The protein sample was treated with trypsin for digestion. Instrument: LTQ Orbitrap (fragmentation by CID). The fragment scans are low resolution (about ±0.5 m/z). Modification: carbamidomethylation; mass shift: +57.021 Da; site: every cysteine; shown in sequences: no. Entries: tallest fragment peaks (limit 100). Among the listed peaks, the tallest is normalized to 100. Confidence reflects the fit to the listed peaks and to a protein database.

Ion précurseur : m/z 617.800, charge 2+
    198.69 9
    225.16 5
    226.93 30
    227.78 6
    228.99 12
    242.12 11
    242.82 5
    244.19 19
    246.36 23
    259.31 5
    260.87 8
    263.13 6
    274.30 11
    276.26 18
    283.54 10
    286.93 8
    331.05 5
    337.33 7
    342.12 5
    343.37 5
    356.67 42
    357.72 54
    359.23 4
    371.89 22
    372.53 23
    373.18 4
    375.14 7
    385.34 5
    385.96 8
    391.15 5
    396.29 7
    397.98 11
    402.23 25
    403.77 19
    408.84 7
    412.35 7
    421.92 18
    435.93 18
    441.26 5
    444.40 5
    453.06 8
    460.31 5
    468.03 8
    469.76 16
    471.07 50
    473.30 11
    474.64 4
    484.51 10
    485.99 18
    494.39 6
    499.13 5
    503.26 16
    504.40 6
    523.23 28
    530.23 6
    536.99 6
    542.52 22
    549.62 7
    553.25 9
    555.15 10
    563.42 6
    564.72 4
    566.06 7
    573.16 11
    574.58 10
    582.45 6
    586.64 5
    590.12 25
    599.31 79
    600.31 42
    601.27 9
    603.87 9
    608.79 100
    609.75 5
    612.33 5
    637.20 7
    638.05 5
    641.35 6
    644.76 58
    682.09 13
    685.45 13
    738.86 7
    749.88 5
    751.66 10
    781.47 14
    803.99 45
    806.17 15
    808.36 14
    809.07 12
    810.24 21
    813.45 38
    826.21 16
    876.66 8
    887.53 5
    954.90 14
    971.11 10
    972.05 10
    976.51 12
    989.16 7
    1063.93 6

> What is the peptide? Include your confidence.
GNSYQYLYAR
Match probability: 0.95

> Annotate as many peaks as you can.
y2-NH3 = 228.99, b3-NH3 = 242.12, y3-H2O = 391.15, b4 = 421.92, parent-H2O^2 = 608.79, y5 = 685.45, b7-H2O = 808.36, y6 = 813.45, b7 = 826.21, y7 = 976.51

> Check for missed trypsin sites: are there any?
No missed cleavages.